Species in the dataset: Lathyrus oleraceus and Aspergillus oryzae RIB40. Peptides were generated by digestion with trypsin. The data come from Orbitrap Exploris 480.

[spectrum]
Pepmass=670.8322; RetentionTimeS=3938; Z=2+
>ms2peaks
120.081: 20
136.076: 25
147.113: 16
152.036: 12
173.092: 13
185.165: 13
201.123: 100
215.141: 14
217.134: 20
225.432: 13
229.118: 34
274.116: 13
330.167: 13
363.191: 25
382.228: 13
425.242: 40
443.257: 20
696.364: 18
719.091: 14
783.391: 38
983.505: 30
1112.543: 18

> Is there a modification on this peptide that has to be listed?
The answer is no.

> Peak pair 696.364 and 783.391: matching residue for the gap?
Gap: 87.027 | Match: serine (S) | Residue mass: 87.032

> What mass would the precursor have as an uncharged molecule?
1339.650 Da, which is the difference m/z − 1.00728 multiplied by 2.

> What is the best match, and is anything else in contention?
DLESLSSFVSEK
Match probability: 99%

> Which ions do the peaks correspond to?
F immonium = 120.081; y1 = 147.113; a2 = 201.123; b2 = 229.118; a3 = 330.167; y3 = 363.191; y6 = 696.364; y7 = 783.391; y9 = 983.505; y10 = 1112.543

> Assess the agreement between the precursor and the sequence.
We calculate m/z 670.8326, so the error is -0.7 ppm.

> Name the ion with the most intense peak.
The ion a2 accounts for m/z 201.123: the first 2 residues (DL), charge 1+, minus CO.

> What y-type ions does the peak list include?
y1, y3, y6, y7, y9 and y10.